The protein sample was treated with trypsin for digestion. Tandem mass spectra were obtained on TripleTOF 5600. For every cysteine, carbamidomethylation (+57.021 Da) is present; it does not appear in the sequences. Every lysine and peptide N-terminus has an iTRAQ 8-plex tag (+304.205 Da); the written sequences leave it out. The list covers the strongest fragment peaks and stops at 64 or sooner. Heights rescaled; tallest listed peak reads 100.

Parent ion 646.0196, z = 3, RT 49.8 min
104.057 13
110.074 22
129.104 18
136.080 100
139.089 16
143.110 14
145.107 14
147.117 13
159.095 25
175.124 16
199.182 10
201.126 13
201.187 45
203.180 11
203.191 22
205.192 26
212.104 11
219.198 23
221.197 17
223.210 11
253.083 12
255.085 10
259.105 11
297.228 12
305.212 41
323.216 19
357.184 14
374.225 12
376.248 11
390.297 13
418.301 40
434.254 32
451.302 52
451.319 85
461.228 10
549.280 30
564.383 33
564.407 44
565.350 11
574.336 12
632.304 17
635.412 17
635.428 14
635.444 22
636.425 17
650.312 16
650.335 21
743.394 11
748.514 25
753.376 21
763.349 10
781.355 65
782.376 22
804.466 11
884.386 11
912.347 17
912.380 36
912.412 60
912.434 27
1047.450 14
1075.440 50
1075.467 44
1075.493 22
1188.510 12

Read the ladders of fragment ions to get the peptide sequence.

In neutral form, the 3+ precursor at m/z 646.0196 has a mass of 1935.037 Da.

Take water plus a proton (19.018) as the start and read the y series from the C-terminus:
y1 451.319: +432.301 = K(+304.21)
y2 564.407: +113.088 = L/I
y3 635.444: +71.037 = A
y4 748.514: +113.070 = L/I
How far from the last y ion to MH+? 1187.53 = a stretch of undetermined residues

Starting from a proton (1.007), the b series reads from the N-terminus:
b1 434.254: +433.247 = E with the terminal +304.21
b2 549.280: +115.026 = D
b3 650.335: +101.055 = T
b5 912.412: +262.077 = a mass that would fit D + F, or D + M(+15.99), or M + M
b6 1075.467: +163.055 = Y

Across the two ladders, b 1075.467 to the complement of y 748.514: 113.07 = L/I

That gives EDT[262.077 Da]YLLALK; these steps do not settle the rest. Read L as L or I.

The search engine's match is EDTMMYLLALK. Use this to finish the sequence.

Gap 262.077 -> MM (262.081)
Whole peptide: calculated 1935.067 Da, measured 1935.037.

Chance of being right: 90%
Peak assignments:
y1: 451.319
b4: 781.355
b5: 912.412
y2: 564.407
b6: 1075.467
whole tag: 305.212
b1: 434.254
b2: 549.280
y4: 748.514
y3: 635.444
b3: 650.335
a4: 753.376
y10-NH3^2: 743.394
b4-H2O: 763.349